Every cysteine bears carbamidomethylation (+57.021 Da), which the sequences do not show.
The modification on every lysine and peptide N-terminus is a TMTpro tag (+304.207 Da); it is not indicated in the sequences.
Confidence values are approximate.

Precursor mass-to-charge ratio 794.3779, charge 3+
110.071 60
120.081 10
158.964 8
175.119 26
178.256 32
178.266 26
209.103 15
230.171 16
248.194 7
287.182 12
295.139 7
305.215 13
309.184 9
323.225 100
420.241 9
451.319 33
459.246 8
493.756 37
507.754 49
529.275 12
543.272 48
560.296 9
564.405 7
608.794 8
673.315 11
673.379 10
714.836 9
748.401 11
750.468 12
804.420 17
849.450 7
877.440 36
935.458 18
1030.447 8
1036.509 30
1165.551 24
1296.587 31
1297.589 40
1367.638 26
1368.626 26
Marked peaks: 110.071 (imm. H) | 120.081 (imm. F) | 175.119 (y1) | 209.103 (HA internal) | 305.215 (whole tag) | 459.246 (y3) | 507.754 (b6++) | 543.272 (b7++) | 560.296 (y4) | 608.794 (b8++) | 673.315 (b9++) | 673.379 (y5) | 714.836 (b10-H2O++) | 748.401 (b4) | 804.420 (y6) | 849.450 (a5) | 877.440 (b5) | 935.458 (y7) | 1036.509 (y8) | 1165.551 (y9) | 1296.587 (y10) | 1297.589 (y10 isotope) | 1367.638 (y11)
First choice: PSQMEHAMETMMLTFHR, probability 0.99
Chemical formula: C95[13C]7H162N26[15N]2O29S4
Monoisotopic mass: 2380.1121 Da
Precursor error: -0.1 ppm
Matched intensity: 59%
Bond coverage: 12 of 16
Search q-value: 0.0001
Source protein: Protein S100-A10 (S100a10, P08207)
Species: Mus musculus
Observed mass: 2380.112 Da
Order not shown by the fragments: P1-M4, F15-H16

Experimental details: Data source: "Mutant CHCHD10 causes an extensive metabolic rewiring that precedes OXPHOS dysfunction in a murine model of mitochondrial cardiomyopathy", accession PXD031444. Taxonomy: Mus musculus. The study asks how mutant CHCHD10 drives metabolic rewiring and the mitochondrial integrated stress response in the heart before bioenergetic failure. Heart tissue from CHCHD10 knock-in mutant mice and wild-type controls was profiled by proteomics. Conditions of this sample: material: heart. Enzymatic digestion was performed using trypsin. Instrument: Orbitrap Fusion Lumos, HCD.